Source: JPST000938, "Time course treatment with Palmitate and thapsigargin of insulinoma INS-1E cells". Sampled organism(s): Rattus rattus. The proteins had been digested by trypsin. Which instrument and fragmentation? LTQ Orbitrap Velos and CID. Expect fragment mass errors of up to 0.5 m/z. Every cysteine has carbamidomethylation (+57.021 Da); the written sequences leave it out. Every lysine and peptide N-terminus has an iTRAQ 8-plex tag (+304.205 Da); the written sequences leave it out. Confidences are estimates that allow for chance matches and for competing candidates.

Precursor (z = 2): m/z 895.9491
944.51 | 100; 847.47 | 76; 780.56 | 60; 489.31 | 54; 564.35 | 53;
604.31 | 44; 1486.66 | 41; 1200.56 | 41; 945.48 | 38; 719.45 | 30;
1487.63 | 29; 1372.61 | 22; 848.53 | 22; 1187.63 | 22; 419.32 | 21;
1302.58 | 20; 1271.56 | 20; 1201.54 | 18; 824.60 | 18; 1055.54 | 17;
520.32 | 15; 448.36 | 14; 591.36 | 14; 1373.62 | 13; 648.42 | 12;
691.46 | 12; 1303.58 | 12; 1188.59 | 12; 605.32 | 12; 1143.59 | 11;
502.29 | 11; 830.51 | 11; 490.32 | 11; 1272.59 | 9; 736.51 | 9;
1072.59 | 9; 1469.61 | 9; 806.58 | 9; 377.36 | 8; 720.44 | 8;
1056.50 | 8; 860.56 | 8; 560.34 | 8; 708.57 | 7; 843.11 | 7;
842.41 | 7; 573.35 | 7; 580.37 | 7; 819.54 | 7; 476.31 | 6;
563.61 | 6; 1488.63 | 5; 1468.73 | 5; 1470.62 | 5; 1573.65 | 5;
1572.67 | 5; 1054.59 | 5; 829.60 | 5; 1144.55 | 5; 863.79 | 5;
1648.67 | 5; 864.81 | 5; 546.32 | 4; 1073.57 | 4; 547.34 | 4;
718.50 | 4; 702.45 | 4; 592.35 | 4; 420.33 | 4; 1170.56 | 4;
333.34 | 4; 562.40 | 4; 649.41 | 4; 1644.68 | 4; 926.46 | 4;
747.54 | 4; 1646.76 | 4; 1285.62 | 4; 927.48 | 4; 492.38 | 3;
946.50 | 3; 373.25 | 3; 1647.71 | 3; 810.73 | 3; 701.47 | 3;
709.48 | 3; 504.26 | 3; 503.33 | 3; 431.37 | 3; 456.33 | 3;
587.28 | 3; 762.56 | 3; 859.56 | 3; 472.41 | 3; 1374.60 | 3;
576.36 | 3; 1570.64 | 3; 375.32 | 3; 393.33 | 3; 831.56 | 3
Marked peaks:
| m/z | ion |
|---|---|
| 489.31 | y5+ |
| 604.31 | y6+ +D |
| 944.51 | y9+ +PQD |
| 1143.59 | y11+ +AQ |
| 1200.56 | y12+ +G |
| 1271.56 | y13+ +A |
| 419.32 | b1+ +N |
| 520.32 | b2+ +T |
| 591.36 | b3+ +A |
| 648.42 | b4+ +G |
| 1187.63 | b9+ |
| 1302.58 | b10+ +D |
| 587.28 | y6-NH3+ |
| 502.29 | b2-H2O+ |
| 573.35 | b3-H2O+ |
| 830.51 | b6-NH3+ |
| 1170.56 | b9-NH3+ |
| 1285.62 | b10-NH3+ |
| 492.38 | a2+ |
| 691.46 | a5+ |
| 819.54 | a6+ |
| 719.45 | b5+ or y7+ |
| 847.47 | b6+ or y8+ |
| 1055.54 | b8-NH3+ or y10-NH3+ |
| 1072.59 | b8+ or y10+ |
| 1372.61 | y14+ or b11-NH3+ |
| 420.33 | b1+ M+1 |
| 490.32 | y5+ M+1 |
| 592.35 | b3+ M+1 |
| 605.32 | y6+ M+1 |
| 649.41 | b4+ M+1 |
| 831.56 | b6-NH3+ M+1 |
| 945.48 | y9+ M+1 |
| 1144.55 | y11+ M+1 |
| 1188.59 | b9+ M+1 |
| 1201.54 | y12+ M+1 |
| 1272.59 | y13+ M+1 |
| 1303.58 | b10+ M+1 |
Peptide call: NTAGAQPQDDSIGGR
Confidence: 99%
Mass error: -1.4 ppm
Bonds covered: 7 of 14
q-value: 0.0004
Precursor neutral mass: 1789.884 Da
Stretches of unproven order: A5-Q6, P7-D9, S11-R15